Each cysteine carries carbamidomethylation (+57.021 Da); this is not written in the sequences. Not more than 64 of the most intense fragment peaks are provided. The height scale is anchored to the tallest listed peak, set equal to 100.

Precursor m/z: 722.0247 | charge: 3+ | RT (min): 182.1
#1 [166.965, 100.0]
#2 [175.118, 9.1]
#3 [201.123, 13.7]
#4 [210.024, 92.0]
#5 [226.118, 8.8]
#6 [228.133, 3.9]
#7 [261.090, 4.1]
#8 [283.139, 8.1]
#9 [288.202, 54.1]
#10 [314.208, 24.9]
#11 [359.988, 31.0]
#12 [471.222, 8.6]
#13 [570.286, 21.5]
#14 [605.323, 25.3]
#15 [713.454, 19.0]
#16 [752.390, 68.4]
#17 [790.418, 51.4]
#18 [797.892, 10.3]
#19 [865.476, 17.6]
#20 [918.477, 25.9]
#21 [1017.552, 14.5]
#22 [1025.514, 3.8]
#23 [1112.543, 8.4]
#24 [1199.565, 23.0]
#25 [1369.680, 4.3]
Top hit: LNNEVPQGLSSCIFTTDIR [tentative] / LNNEVPQGLSSCIFTTDLR [tentative]
These differ only by I and L, which have the same mass.
Neutral mass: 2163.052 Da
Peak assignments (best match): [(175.12, "y1"), (228.13, "b2"), (283.14, "int. PQG"), (288.20, "y2"), (471.22, "b4"), (570.29, "b5"), (605.32, "y5"), (752.39, "y6"), (797.89, "y14++"), (865.48, "y7"), (1025.51, "y8"), (1112.54, "y9"), (1199.57, "y10"), (1369.68, "y12")]

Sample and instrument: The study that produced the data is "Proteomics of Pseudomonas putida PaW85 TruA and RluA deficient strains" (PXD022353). Sample origin: Pseudomonas putida KT2440. Recorded for this sample: strain: PaW85 (KT2440 isogenic); material: whole cells; genotype: rluA deletion; medium: M9 glucose + casamino acids; time: mid-log phase. The protease used was trypsin. What were the spectra measured on? LTQ Orbitrap XL.